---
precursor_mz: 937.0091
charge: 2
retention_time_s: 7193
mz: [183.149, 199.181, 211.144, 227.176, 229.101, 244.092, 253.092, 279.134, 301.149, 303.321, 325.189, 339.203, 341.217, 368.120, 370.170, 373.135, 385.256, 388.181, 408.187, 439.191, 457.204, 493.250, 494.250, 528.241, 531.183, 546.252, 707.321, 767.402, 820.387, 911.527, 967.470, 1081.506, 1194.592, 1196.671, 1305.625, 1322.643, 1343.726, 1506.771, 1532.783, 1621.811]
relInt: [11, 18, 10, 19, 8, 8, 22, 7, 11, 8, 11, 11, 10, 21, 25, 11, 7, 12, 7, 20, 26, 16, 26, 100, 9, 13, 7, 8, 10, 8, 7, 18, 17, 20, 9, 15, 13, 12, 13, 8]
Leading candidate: ILNPIQINFLEDTTNK (90%)
Modifications: none; Molecular formula: C84H137N21O27; Monoisotopic mass: 1871.9993 Da; Precursor error: +2.3 ppm; Share of listed intensity explained: 25%; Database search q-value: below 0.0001
Identified fragments:
- 199.181: a2
- 227.176: b2
- 339.203: internal PIQ
- 341.217: b3
- 707.321: y6
- 820.387: y7
- 967.470: y8
- 1081.506: y9
- 1194.592: y10
- 1305.625: y11-NH3
- 1322.643: y11
- 1532.783: y13
Probable second peptide in the scan: DHDYFGEVALLNDLPR, 2+, precursor 937.46. Ions: b2 253.092, b3 368.120, y3 385.256, b4 531.183, y8 911.527, y12 1343.726, y14 1621.811

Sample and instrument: The proteins were cleaved with trypsin. Peptides were fragmented with HCD.